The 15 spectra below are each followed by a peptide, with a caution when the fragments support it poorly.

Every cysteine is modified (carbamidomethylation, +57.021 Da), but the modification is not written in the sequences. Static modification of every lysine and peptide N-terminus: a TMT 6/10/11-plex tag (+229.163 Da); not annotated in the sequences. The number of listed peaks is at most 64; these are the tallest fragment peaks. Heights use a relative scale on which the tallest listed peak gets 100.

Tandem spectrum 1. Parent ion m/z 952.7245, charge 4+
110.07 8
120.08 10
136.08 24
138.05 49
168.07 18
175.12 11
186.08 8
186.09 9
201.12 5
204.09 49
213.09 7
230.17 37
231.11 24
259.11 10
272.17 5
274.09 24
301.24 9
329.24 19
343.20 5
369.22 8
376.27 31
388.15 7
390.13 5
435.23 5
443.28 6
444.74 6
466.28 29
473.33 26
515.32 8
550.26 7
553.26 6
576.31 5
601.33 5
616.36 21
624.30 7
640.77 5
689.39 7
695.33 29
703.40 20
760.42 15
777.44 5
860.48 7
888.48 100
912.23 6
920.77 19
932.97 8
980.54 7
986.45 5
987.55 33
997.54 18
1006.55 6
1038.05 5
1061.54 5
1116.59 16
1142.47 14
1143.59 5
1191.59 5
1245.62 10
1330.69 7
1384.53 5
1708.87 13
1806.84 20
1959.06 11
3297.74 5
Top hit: VWTSGQVEEYDLDADDINS(+79.97)RVEM(+15.99)KPK
Confidence: fair
Close rivals: VWTSGQVEEY(+79.97)DLDADDINSRVEM(+15.99)KPK (speculative)
Peak annotations, taking the likeliest candidate:
136.08,Y immonium
230.17,intact tag
301.24,a1
329.24,b1
376.27,y1
473.33,y2
515.32,b2
616.36,b3
703.40,b4
760.42,b5
860.48,a6
888.48,b6
987.55,b7
1116.59,b8
1191.59,y16-18^2
1245.62,b9
1959.06,y13-98

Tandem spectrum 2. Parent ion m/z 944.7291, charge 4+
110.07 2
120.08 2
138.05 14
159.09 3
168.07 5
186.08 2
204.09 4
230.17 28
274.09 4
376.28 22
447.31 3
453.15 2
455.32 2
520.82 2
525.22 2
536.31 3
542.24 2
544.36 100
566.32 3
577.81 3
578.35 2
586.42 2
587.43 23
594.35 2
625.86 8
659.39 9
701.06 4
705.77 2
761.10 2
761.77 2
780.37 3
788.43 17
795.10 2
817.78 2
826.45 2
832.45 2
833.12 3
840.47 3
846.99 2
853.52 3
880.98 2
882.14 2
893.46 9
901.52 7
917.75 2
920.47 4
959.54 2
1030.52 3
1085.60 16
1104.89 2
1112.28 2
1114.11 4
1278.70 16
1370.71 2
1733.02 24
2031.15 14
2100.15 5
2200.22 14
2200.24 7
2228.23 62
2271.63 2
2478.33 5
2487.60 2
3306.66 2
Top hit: KPWTCFPKPSNS(+79.97)QPTS(+79.97)PSLEDPAK
Confidence: tentative
Close rivals: KPWTCFPKPS(+79.97)NSQPTS(+79.97)PSLEDPAK (speculative); KPWTCFPKPSNSQPT(+79.97)S(+79.97)PSLEDPAK (speculative)
Peak annotations, taking the likeliest candidate:
120.08,F immonium
159.09,W immonium
230.17,intact tag
376.28,y1
447.31,y2
455.32,int(PK)
542.24,int(PSLED)
544.36,y3
566.32,b5^2
577.81,y9-98^2
578.35,b8^3
587.43,b1
659.39,y4
788.43,y5
901.52,y6
1085.60,y8
1278.70,b6
1733.02,b8
2031.15,b11
2100.15,b12-98
2228.23,b13-98

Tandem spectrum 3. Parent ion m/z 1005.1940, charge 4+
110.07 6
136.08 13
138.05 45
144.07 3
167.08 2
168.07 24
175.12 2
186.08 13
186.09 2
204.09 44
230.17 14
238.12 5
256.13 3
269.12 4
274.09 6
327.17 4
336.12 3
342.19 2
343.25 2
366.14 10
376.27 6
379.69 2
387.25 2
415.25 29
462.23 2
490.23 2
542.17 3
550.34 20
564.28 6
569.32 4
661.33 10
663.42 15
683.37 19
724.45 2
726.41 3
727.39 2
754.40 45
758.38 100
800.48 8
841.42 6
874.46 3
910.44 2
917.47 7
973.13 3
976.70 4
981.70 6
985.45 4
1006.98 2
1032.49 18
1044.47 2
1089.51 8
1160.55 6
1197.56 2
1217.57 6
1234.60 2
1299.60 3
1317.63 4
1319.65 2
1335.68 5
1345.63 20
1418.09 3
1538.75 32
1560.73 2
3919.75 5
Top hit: IALES(+79.97)EGRPEEQMESDNCSGGDDDWTHLSSK
Confidence: tentative
Close rivals: IALESEGRPEEQMES(+79.97)DNCSGGDDDWTHLSSK (speculative)
Peak annotations, taking the likeliest candidate:
110.07,H immonium
230.17,intact tag
343.25,b1
376.27,y1
550.34,y3
663.42,y4
800.48,y5
841.42,b13-98^2
1006.98,b16-98^2
1418.09,y23-18^2

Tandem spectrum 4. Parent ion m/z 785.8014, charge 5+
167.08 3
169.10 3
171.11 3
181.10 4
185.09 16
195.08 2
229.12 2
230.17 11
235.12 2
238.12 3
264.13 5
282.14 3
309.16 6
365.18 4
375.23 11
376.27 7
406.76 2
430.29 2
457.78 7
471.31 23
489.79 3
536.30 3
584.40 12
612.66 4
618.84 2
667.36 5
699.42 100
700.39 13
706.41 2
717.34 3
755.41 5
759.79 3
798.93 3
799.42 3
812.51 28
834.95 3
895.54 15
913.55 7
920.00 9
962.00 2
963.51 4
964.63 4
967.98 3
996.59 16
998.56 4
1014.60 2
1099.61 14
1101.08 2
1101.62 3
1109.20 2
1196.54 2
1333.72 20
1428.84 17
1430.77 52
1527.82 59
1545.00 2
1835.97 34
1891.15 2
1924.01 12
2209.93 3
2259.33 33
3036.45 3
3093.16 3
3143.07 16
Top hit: IGALDLTTSSSPTTTTQSPAAS(+79.97)PPPHTGQIPLDLSR
Confidence: good
Peak annotations:
167.08,int(SP-18)
169.10,int(PA)
185.09,int(SP)
229.12,int(LD)
230.17,intact tag
235.12,int(PH)
375.23,y3
471.31,b3
584.40,b4
618.84,y11^2
667.36,y12^2
699.42,b5
700.39,y6
755.41,y14-18^2
798.93,y15-98^2
812.51,b6
895.54,b7-18
913.55,b7
962.00,y19-98^2
996.59,b8-18
998.56,y9
1014.60,b8
1099.61,y10
1333.72,y12
1430.77,y13
1527.82,y14
1835.97,y18-98

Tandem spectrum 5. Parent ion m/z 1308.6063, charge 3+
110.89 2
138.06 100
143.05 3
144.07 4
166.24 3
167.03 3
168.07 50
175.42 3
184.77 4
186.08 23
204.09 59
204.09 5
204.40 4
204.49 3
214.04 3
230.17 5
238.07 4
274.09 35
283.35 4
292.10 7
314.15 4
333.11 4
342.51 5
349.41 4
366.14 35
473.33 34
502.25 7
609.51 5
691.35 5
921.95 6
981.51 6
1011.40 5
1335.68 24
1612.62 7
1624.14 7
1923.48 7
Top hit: SEGFELY(+79.97)NNSTQNGSPESPQLPWAEYSEPK
Confidence: speculative
Close rivals: SEGFELYNNSTQNGSPES(+79.97)PQLPWAEYSEPK (speculative); SEGFELYNNSTQNGS(+79.97)PESPQLPWAEYSEPK (speculative)
Peak annotations, taking the likeliest candidate:
230.17,intact tag
473.33,y2
981.51,y6
1335.68,y9

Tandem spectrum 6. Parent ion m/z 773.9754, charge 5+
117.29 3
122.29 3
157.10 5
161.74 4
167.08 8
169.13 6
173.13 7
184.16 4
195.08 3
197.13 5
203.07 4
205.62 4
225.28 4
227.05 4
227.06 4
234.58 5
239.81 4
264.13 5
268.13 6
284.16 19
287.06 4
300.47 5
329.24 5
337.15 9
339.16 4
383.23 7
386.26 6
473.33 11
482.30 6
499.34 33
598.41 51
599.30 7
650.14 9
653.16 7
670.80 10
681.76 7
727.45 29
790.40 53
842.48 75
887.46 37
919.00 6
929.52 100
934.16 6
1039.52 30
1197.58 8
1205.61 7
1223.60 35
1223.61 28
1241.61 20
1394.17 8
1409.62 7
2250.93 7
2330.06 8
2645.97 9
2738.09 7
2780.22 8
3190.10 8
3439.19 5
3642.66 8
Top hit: VGLVEDSPSTAGDGDDSPVVSLTVPSTS(+79.97)PPSSSGLSR
Confidence: tentative
Close rivals: VGLVEDSPSTAGDGDDSPVVSLTVPS(+79.97)TSPPSSSGLSR (speculative); VGLVEDSPSTAGDGDDSPVVSLTVPST(+79.97)SPPSSSGLSR (speculative)
Peak annotations, taking the likeliest candidate:
169.13,int(PV-28)
197.13,int(PV)
203.07,int(DS)
284.16,int(SPV)
329.24,b1
383.23,int(SPVV)
386.26,b2
499.34,b3
598.41,b4
727.45,b5
790.40,y8
842.48,b6
887.46,y9
929.52,b7
1241.61,y13-98

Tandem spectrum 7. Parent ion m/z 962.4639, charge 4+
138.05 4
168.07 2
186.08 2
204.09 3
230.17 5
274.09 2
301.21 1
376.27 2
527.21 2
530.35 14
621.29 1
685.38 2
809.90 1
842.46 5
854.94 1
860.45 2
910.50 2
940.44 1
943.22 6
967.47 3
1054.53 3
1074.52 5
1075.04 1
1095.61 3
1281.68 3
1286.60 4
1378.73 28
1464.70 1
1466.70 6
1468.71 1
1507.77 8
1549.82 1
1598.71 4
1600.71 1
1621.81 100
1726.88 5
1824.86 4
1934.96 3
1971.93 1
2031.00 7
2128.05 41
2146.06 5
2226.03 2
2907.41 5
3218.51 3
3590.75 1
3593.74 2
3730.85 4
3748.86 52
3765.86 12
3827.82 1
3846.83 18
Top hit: ASASRPQPAPADGADPPPAEEPEARPDGEGS(+79.97)PGK
Confidence: good
Peak annotations:
230.17,intact tag
301.21,b1
376.27,y1
527.21,int(PADGAD)
530.35,y3
621.29,int(PPPAEE)
685.38,b5-17
842.46,y7-98
910.50,b7-17
940.44,y7
967.47,y17-98^2
1054.53,y9-98
1095.61,b9
1281.68,y11-98
1378.73,b12
1507.77,y13-98
1621.81,b15
2031.00,y18-98
2128.05,y19-98
2226.03,y19
2907.41,b27
3846.83,precursor

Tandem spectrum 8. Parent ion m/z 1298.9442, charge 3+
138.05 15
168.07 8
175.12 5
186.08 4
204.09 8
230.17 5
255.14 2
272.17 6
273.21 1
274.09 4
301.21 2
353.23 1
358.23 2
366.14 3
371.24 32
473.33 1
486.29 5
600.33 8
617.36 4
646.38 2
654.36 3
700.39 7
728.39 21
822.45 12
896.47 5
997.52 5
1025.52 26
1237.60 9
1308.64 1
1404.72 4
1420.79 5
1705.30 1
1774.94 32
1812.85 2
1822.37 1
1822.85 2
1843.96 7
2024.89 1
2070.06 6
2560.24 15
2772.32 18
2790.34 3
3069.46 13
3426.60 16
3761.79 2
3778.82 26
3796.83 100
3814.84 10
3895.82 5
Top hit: AGQNQPAEPDASACTPES(+79.97)PQEELLSRPAPADVPR
Confidence: good
Peak annotations:
175.12,y1
230.17,intact tag
255.14,y2-17
272.17,y2
273.21,a1
301.21,b1
353.23,y3-18
358.23,b2
371.24,y3
486.29,b3
600.33,b4
646.38,y12^2
654.36,y6
700.39,a5
728.39,b5
822.45,y8
896.47,b7
997.52,a8
1025.52,b8
1237.60,b10
1308.64,b11
1420.79,y13
1774.94,y16
1843.96,y17-98
2070.06,y19-98
2560.24,y24-98
2772.32,y26-98
3069.46,y29-98
3426.60,b31-98

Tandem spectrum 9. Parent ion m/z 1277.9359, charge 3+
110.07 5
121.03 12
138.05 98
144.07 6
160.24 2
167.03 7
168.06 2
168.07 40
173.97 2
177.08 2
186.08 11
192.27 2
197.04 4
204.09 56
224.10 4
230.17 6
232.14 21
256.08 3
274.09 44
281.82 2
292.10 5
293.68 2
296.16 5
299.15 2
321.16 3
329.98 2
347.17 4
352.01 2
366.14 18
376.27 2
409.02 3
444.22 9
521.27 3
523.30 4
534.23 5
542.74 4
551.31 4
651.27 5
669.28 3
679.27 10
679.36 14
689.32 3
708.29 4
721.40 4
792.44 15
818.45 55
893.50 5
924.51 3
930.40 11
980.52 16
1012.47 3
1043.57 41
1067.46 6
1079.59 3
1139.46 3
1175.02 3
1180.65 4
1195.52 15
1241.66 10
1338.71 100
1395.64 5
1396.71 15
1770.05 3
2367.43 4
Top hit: SSFQITSVTTDYEGPGS(+79.97)PGASDPPTPQPPTGPPPR
Confidence: tentative
Close rivals: SSFQITSVTTDYEGPGSPGAS(+79.97)DPPTPQPPTGPPPR (speculative); SSFQITSVTTDY(+79.97)EGPGSPGASDPPTPQPPTGPPPR (speculative)
Peak annotations, taking the likeliest candidate:
230.17,intact tag
296.16,int(PPT)
521.27,int(PPTPQ)
523.30,y5
551.31,b3
679.36,b4
721.40,y7
792.44,b5
818.45,y8
893.50,b6
980.52,b7
1043.57,y10
1079.59,b8
1180.65,b9
1241.66,y12
1338.71,y13
1396.71,b11

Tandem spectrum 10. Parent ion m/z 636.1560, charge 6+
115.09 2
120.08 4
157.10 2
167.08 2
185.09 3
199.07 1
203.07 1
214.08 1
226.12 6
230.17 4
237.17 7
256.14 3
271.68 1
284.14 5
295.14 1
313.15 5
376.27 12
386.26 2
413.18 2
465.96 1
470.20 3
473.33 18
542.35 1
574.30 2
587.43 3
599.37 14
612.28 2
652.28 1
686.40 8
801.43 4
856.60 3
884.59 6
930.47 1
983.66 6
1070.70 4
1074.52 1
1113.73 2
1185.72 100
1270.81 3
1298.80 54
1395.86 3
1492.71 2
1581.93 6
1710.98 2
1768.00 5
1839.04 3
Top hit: KPSLVSDLPWEGAAPQSPSFSGSEDSGS(+79.97)PK
Confidence: firm
Peak annotations:
120.08,F immonium
157.10,int(PS-28)
167.08,int(PS-18)
185.09,int(PS)
203.07,int(SD)
226.12,int(PQ)
230.17,intact tag
237.17,y2^2
256.14,int(PW-28)
271.68,y3-98^2
284.14,int(PW)
295.14,int(PQS-18)
313.15,int(PQS)
376.27,y1
386.26,b3^2
413.18,int(PWE)
470.20,int(PWEG)
473.33,y2
542.35,y3-98
587.43,b1
599.37,y4-98
612.28,int(PWEGAA)
686.40,y5-98
801.43,y6-98
856.60,a4
884.59,b4
930.47,y7-98
983.66,b5
1070.70,b6
1074.52,y9-98
1185.72,b7
1270.81,a8
1298.80,b8
1395.86,b9
1492.71,y13-98
1581.93,b10
1710.98,b11
1768.00,b12
1839.04,b13

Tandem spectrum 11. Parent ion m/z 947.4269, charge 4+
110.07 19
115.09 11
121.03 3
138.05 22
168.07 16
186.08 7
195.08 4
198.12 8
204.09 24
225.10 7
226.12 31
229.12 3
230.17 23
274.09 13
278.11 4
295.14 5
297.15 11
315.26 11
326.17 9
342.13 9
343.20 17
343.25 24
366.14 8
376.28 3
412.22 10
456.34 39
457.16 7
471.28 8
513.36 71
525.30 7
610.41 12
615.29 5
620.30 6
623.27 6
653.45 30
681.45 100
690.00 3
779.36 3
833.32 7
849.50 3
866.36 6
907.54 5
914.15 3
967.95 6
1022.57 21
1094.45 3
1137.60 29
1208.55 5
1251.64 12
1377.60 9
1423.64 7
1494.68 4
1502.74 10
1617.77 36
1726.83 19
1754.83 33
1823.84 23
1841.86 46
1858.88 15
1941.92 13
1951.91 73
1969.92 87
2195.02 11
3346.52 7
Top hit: LLGPAPEDDGGHNDHSQPQASQDQDSHTLS(+79.97)PQV
Confidence: good
Peak annotations:
110.07,H immonium
198.12,int(QP-28)
225.10,int(HS)
226.12,int(QP)
229.12,y2-17
230.17,intact tag
297.15,int(PQA)
315.26,a1
326.17,y3-17
342.13,int(PED)
343.20,y3
343.25,b1
412.22,y4-98
456.34,b2
457.16,int(PEDD)
513.36,b3
525.30,y5-98
610.41,b4
623.27,y5
653.45,a5
681.45,b5
907.54,b7
1022.57,b8
1137.60,b9
1208.55,y11-98
1251.64,b11
1423.64,y13-98
1494.68,y14-98
1502.74,b13
1617.77,b14
1726.83,a15
1754.83,b15
1823.84,b16-18
1841.86,b16
1941.92,a17
1951.91,b17-18
1969.92,b17
2195.02,b19
3346.52,b30-98

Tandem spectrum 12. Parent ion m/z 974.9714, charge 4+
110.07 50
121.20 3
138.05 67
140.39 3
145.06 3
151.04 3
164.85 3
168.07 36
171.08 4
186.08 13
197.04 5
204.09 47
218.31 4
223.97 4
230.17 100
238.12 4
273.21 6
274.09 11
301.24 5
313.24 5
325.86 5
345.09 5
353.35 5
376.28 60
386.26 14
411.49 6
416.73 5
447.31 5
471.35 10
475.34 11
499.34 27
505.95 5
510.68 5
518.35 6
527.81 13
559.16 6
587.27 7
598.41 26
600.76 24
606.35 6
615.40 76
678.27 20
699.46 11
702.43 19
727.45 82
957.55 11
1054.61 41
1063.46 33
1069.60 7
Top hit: VGIVEPSSATSGDSDDAAPSGSGTLSST(+79.97)PPSASPAAK
Confidence: speculative
Close rivals: VGIVEPSSATSGDSDDAAPSGSGTLS(+79.97)STPPSASPAAK (speculative); VGIVEPSSATS(+79.97)GDSDDAAPSGSGTLSSTPPSASPAAK (speculative); VGIVEPSSATSGDS(+79.97)DDAAPSGSGTLSSTPPSASPAAK (speculative)
Peak annotations, taking the likeliest candidate:
145.06,int(SG)
230.17,intact tag
301.24,a1
376.28,y1
386.26,b2
447.31,y2
471.35,a3
499.34,b3
518.35,y3
527.81,y9^2
598.41,b4
615.40,y4
699.46,a5
702.43,y5
727.45,b5
957.55,y8
1054.61,y9
1069.60,b9

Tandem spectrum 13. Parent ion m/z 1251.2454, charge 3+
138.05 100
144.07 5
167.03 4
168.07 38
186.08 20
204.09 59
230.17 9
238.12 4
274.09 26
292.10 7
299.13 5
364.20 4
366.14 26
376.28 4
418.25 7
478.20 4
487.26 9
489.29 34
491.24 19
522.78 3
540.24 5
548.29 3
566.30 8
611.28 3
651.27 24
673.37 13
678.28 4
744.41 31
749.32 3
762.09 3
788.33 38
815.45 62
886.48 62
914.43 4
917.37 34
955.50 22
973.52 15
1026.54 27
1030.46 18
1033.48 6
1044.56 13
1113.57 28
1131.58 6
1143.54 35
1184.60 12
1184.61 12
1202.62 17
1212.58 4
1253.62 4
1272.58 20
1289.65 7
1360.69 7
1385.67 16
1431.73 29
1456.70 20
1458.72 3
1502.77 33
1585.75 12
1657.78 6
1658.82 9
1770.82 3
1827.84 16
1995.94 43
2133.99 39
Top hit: STAPSAAASASASAAASS(+79.97)PAGGGAEALELLEHCGVCR
Confidence: good
Close rivals: STAPSAAASASASAAAS(+79.97)SPAGGGAEALELLEHCGVCR (speculative)
Peak annotations, taking the likeliest candidate:
230.17,intact tag
418.25,b2
489.29,b3
491.24,y4
651.27,y5
673.37,b5
744.41,b6
788.33,y6
815.45,b7
886.48,b8
914.43,y17^2
917.37,y7
955.50,b9-18
973.52,b9
1026.54,b10-18
1030.46,y8
1044.56,b10
1113.57,b11-18
1131.58,b11
1143.54,y9
1184.61,b12-18
1202.62,b12
1272.58,y10
1289.65,b13
1360.69,b14
1385.67,y11
1431.73,b15
1456.70,y12
1502.77,b16
1585.75,y13
1658.82,b18-98
1770.82,y16
1827.84,y17
1995.94,y19

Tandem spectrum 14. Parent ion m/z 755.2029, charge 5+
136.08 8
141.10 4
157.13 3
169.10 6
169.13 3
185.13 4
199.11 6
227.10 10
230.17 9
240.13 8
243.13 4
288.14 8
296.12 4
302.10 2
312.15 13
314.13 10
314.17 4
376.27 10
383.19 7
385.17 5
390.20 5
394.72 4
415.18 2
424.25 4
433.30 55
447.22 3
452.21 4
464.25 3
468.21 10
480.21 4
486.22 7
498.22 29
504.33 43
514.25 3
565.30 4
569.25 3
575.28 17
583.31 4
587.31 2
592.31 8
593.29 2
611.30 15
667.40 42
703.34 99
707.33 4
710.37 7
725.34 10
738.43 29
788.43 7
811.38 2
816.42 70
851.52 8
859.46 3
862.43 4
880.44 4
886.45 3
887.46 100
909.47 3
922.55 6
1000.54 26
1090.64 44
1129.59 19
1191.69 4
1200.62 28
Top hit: CGQQLAIEAPVDADLVSTVPESATPAALAYAGK
Confidence: firm
Peak annotations:
136.08,Y immonium
141.10,int(AP-28)
157.13,int(LA-28)
169.10,int(AP)
185.13,int(LA)
199.11,int(TP)
227.10,int(PE)
230.17,intact tag
240.13,int(PAA)
243.13,int(IE)
296.12,int(PES-18)
302.10,int(DAD)
312.15,int(PVD)
314.13,int(PES)
314.17,int(AIE)
376.27,y1
383.19,int(APVD)
385.17,int(PESA)
390.20,b1
415.18,int(DADL)
424.25,int(PAALA)
433.30,y2
447.22,b2
486.22,int(PESAT)
498.22,int(PVDAD)
504.33,y3
575.28,b3
587.31,int(PAALAY)
611.30,int(PVDADL)
667.40,y4
703.34,b4
738.43,y5
788.43,y14^2
816.42,b5
851.52,y6
859.46,a6
887.46,b6
922.55,y7
1000.54,b7
1090.64,y9
1129.59,b8
1191.69,y10
1200.62,b9

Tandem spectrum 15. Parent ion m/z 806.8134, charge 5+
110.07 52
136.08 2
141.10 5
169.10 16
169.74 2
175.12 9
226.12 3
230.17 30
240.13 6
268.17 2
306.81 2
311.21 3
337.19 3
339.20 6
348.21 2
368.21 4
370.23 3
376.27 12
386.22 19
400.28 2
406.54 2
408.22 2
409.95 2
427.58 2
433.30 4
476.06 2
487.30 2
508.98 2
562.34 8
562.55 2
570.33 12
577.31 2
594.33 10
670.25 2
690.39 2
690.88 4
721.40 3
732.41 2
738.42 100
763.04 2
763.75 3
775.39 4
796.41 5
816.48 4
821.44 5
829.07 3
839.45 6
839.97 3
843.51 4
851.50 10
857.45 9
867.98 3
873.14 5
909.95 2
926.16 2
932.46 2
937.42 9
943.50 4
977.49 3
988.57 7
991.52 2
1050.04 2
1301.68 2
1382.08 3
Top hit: SS(+79.97)PQLDPLRKS(+79.97)PTMEQAVQTASAHLPAPAAVGR
Confidence: speculative
Close rivals: S(+79.97)SPQLDPLRKS(+79.97)PTMEQAVQTASAHLPAPAAVGR (speculative); SS(+79.97)PQLDPLRKSPTMEQAVQTAS(+79.97)AHLPAPAAVGR (speculative); SS(+79.97)PQLDPLRKSPT(+79.97)MEQAVQTASAHLPAPAAVGR (speculative)
Peak annotations, taking the likeliest candidate:
110.07,H immonium
141.10,int(PA-28)
169.10,int(PA)
175.12,y1
226.12,int(PQ)
230.17,intact tag
240.13,int(APA)
337.19,int(PAPA)
339.20,int(PQL)
386.22,b2-98
408.22,int(PAPAA)
570.33,y6
721.40,y8-17
738.42,y8
829.07,b17^3
839.45,b6-98
851.50,y9
937.42,b6
988.57,y10
1301.68,y14-17

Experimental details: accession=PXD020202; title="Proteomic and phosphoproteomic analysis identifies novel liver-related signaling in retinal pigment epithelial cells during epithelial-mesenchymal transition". Organism(s): Homo sapiens. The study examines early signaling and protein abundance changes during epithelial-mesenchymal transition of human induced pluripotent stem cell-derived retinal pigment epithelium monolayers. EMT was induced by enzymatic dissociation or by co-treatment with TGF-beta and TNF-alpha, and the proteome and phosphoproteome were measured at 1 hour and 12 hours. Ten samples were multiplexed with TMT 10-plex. Digestion: trypsin. Spectra from Q Exactive. Note that fragments of known charge are reported as if singly charged.